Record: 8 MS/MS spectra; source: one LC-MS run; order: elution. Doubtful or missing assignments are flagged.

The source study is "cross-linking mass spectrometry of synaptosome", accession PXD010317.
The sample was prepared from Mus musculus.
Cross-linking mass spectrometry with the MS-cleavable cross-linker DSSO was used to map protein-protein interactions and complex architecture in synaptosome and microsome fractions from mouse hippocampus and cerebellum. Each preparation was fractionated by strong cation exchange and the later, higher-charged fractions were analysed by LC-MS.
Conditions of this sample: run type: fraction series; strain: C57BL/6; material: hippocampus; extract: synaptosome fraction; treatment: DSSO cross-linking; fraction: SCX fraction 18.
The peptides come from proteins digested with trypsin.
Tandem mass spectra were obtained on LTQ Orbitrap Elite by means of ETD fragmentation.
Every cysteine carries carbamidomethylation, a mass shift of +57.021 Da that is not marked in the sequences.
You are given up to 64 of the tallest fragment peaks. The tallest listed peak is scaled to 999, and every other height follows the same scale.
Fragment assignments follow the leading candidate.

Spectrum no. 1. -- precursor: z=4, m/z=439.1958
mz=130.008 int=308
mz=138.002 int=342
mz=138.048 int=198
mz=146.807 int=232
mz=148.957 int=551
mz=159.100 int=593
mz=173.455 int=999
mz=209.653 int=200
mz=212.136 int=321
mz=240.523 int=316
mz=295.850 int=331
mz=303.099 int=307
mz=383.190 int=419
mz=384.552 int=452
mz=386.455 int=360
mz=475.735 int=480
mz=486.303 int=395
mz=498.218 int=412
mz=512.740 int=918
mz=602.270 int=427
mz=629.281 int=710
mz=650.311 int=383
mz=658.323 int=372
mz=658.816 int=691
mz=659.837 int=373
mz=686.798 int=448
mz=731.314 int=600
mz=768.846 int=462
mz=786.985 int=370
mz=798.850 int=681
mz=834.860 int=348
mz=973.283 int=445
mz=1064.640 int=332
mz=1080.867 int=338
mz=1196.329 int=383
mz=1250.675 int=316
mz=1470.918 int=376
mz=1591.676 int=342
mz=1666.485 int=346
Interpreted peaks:
z1	159.100
z3	383.190
z4	498.218
z9²⁺	512.740
c7	602.270
c13²⁺	629.281
c14²⁺	686.798
c8	731.314
c16²⁺	798.850
Call: AMNPGGGERGSPEDSHR
Match probability: 0.90
Also possible: none
Elemental formula: C68H108N26O27S
Theoretical neutral mass: 1752.7598 Da
Cleavages seen: 5 of 16

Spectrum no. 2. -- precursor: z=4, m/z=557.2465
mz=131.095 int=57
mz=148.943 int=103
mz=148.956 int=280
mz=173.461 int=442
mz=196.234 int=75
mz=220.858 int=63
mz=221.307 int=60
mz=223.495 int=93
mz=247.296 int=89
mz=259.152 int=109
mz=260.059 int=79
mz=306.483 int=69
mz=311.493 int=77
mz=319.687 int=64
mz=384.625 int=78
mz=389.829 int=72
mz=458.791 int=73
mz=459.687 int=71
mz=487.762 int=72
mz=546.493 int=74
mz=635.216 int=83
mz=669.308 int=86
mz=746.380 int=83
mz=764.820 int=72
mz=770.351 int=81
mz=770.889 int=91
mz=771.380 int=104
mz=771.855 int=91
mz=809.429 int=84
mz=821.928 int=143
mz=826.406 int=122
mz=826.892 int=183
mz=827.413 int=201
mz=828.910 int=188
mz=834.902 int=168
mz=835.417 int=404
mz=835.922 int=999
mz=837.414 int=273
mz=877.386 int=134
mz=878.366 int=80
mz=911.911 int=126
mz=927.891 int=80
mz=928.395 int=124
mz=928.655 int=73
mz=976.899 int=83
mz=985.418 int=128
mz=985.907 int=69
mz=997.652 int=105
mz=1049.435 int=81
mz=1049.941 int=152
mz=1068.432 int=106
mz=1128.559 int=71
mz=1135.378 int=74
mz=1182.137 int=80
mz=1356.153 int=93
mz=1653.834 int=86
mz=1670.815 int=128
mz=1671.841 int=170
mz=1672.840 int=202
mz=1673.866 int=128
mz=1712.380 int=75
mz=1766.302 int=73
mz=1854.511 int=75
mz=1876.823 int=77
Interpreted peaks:
z1	131.095
z2	259.152
z9²⁺	487.762
c16²⁺	877.386
c17²⁺	927.891
c17²⁺+i	928.395
Call: EQM(+15.99)MNHSMSSGSGSLRTNQK
Match probability: 0.30
Also possible: EQMM(+15.99)NHSMSSGSGSLRTNQK 0.30; EQMMNHSM(+15.99)SSGSGSLRTNQK 0.25
The fragments leave the site open.

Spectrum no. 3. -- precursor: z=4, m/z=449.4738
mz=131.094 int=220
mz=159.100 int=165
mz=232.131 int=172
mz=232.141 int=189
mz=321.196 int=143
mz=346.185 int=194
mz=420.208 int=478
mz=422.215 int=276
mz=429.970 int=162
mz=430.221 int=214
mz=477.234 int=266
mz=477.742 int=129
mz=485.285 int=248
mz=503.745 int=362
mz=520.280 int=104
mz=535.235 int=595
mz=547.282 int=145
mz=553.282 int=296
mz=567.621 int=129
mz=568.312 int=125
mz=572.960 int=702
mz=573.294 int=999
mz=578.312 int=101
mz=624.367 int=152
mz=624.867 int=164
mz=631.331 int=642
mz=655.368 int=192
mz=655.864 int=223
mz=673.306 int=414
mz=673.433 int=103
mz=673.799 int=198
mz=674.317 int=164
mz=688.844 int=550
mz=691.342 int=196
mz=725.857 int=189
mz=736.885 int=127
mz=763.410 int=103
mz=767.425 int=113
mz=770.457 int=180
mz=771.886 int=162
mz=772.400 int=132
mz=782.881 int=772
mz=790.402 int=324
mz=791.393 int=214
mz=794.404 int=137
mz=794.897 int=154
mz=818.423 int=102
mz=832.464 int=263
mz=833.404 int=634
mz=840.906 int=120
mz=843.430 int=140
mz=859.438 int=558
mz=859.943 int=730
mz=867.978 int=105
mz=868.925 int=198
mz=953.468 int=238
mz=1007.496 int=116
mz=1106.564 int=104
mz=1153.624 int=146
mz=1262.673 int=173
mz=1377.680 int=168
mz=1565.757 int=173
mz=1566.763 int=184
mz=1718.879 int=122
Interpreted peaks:
z1	131.094
c2	232.131
z2	232.141
z3	346.185
c4	420.208
z7²⁺	422.215
c8²⁺	477.234
z8²⁺	503.745
c5	535.235
z9²⁺	553.282
z10²⁺	631.331
z11²⁺	688.844
c6	691.342
c12²⁺	725.857
c13²⁺	782.881
c7	790.402
c14²⁺	833.404
z7	843.430
y7	859.438
c8	953.468
z8+H	1007.496
z9+H	1106.564
z11+H	1377.680
Call: VDSTDRVYFVNHNTK
Match probability: 0.99
Also possible: none
Elemental formula: C78H119N23O26
Theoretical neutral mass: 1793.8697 Da
Cleavages seen: 9 of 14

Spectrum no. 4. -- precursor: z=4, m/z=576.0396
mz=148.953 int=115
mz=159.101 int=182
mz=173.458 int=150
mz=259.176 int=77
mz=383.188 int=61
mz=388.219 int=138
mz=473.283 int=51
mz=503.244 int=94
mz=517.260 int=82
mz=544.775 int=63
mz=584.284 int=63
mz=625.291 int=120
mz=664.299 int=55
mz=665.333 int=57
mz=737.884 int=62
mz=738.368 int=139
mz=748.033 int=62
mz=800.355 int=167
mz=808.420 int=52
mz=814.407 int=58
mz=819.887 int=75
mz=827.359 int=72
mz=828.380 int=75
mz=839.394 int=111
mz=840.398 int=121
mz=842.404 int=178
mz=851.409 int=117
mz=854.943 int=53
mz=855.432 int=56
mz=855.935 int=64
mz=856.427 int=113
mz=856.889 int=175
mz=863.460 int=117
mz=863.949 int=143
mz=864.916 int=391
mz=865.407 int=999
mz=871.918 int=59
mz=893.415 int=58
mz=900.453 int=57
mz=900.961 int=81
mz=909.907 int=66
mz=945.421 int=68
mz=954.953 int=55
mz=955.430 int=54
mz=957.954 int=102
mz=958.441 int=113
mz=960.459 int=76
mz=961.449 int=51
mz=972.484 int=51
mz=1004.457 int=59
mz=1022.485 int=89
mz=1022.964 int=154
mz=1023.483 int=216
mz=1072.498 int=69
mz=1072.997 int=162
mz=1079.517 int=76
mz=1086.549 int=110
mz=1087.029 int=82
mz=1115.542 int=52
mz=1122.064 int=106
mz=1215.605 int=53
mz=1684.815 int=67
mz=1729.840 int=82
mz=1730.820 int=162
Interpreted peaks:
c3	388.219
z4	473.283
c4	503.244
z9²⁺	544.775
c13²⁺	814.407
c14²⁺	871.918
z15²⁺	900.453
z15²⁺+i	900.961
z16²⁺	957.954
c9	1086.549
Call: QEIDNARELQEQRDSLTQK
Match probability: 0.90
Also possible: none
Elemental formula: C93H157N31O37
Theoretical neutral mass: 2300.1357 Da
Cleavages seen: 7 of 18

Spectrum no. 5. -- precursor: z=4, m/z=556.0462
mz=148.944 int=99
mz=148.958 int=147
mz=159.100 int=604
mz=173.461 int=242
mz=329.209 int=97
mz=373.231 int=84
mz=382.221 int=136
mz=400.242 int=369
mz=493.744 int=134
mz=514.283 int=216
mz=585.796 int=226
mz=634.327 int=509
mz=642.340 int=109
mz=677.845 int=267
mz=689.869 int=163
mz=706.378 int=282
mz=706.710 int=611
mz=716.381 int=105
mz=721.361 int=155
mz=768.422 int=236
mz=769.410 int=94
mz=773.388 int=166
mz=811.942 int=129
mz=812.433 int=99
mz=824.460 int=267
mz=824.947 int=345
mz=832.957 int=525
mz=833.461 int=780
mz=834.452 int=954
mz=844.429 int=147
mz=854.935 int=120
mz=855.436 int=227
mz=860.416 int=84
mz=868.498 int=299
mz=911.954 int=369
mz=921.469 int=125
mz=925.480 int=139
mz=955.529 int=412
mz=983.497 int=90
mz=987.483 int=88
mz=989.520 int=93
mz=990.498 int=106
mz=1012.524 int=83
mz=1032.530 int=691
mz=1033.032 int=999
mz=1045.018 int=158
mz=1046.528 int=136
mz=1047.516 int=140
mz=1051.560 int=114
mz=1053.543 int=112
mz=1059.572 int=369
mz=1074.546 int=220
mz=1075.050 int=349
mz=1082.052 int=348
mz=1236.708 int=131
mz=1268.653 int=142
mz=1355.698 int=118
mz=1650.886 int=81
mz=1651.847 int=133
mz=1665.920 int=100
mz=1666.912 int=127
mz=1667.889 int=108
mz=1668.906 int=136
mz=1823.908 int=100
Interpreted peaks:
z1	159.100
c3	373.231
z9²⁺	493.744
z12²⁺	634.327
z13²⁺	677.845
z14²⁺	721.361
c16²⁺	811.942
c8	868.498
z18²⁺	925.480
c9	955.529
z9+H	987.483
z19²⁺	989.520
c20²⁺	1032.530
c20²⁺+i	1033.032
c12	1236.708
z12+H	1268.653
z13+H	1355.698
z16	1651.847
Call: RAQTPPISSLPASPSDEVGRR
Match probability: 0.90
Also possible: none
Elemental formula: C93H157N31O32
Theoretical neutral mass: 2220.1611 Da
Cleavages seen: 9 of 20

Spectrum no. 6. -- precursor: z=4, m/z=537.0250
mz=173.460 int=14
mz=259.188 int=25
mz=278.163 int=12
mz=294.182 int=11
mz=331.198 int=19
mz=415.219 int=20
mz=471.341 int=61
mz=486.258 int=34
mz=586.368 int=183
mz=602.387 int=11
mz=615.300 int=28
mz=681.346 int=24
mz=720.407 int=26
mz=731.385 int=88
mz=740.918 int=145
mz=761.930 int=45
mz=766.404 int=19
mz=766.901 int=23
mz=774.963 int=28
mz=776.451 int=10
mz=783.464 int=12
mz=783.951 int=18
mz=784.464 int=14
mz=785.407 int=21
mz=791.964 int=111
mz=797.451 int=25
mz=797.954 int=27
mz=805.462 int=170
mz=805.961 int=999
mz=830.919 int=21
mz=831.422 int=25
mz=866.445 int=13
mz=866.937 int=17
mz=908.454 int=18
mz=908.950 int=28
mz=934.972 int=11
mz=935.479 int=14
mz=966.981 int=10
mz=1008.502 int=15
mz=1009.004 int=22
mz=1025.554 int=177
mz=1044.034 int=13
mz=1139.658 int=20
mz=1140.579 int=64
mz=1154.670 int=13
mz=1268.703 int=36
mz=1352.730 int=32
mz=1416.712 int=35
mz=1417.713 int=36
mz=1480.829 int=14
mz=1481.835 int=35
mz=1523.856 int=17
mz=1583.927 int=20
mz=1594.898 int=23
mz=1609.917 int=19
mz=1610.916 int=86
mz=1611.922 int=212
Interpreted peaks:
z2	278.163
y2	294.182
c3	331.198
z3	415.219
z4	486.258
z5	615.300
c11²⁺	681.346
c6	731.385
c13²⁺	766.404
c13²⁺+i	766.901
z7	785.407
c14²⁺	830.919
c14²⁺+i	831.422
c15²⁺	866.445
z15²⁺	908.454
z15²⁺+i	908.950
c16²⁺	934.972
c16²⁺+i	935.479
c17²⁺	1008.502
c17²⁺+i	1009.004
z12+H	1416.712
z12+H+i	1417.713
Call: VVDRPM(+15.99)LPQEYAVEAHFK
Match probability: 0.90
Also possible: none
Elemental formula: C97H149N25O28S
Theoretical neutral mass: 2144.0725 Da
Cleavages seen: 8 of 17

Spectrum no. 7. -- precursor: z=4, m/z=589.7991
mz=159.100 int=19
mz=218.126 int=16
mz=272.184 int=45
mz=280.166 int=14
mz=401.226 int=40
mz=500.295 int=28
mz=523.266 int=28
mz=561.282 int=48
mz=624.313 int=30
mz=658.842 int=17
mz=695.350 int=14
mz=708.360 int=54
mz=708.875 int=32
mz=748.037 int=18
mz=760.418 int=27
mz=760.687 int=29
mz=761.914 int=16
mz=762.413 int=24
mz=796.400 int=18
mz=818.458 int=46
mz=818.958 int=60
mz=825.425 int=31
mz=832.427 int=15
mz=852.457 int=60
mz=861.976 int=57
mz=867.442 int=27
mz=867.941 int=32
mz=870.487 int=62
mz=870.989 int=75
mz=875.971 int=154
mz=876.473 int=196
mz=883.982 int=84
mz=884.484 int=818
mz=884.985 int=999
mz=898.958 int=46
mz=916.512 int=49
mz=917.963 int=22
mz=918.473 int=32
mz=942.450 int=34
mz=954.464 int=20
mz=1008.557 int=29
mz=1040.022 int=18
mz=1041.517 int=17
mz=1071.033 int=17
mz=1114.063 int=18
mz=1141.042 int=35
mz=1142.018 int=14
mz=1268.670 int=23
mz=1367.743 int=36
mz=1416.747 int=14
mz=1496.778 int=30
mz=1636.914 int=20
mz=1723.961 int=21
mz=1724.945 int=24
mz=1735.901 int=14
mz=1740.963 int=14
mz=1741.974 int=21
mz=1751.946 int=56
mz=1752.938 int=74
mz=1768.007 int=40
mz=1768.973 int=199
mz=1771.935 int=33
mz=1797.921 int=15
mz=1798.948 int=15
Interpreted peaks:
z2	218.126
c2	280.166
c4	523.266
z5	561.282
c5	624.313
c12²⁺	658.842
c6	695.350
c7	796.400
c15²⁺	825.425
z16²⁺	867.442
z16²⁺+i	867.941
c16²⁺	898.958
z17²⁺	917.963
z17²⁺+i	918.473
z8	942.450
c9	954.464
z9	1041.517
Call: VYWGTATTGKPHVAYFVPM(+15.99)SK
Match probability: 0.90
Also possible: none
Elemental formula: C111H162N26O29S
Theoretical neutral mass: 2355.1722 Da
Cleavages seen: 11 of 20

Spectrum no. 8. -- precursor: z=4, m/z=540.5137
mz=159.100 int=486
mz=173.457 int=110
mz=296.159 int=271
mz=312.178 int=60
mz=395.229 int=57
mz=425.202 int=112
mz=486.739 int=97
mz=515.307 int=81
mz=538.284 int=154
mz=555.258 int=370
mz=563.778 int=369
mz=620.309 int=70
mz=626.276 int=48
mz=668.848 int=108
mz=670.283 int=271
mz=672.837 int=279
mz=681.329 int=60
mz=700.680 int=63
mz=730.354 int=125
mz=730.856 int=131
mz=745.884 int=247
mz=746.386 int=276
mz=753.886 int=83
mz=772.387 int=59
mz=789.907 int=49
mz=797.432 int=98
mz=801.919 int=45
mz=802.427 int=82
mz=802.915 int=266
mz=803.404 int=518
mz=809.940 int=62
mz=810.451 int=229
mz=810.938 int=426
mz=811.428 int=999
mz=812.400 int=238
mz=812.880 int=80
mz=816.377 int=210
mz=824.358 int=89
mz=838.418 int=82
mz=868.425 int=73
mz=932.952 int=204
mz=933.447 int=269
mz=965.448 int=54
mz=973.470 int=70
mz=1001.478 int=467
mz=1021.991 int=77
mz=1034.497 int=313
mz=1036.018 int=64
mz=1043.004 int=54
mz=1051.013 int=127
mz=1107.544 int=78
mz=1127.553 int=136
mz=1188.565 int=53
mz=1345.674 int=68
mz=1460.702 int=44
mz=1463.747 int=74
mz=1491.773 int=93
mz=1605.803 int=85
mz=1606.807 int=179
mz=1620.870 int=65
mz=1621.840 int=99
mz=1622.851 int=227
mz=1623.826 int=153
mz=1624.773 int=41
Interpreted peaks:
z1	159.100
z2	296.159
y2	312.178
c3	395.229
z3	425.202
z7²⁺	486.739
z4	538.284
c4	555.258
z9²⁺	563.778
z11²⁺	668.848
c5	670.283
c12²⁺	672.837
z17³⁺	681.329
c13²⁺	730.354
c13²⁺+i	730.856
z13²⁺	745.884
z13²⁺+i	746.386
z14²⁺	803.404
z6	816.377
c7	824.358
c15²⁺	868.425
c16²⁺	932.952
c16²⁺+i	933.447
c17²⁺	1001.478
c9	1034.497
z9+H	1127.553
c11	1188.565
z13+H	1491.773
z14	1605.803
z14+H	1606.807
Call: TLYCDGPLPGPRDYLEHR
Match probability: 0.99
Also possible: none
Elemental formula: C95H143N27O29S
Theoretical neutral mass: 2158.0266 Da
Cleavages seen: 13 of 17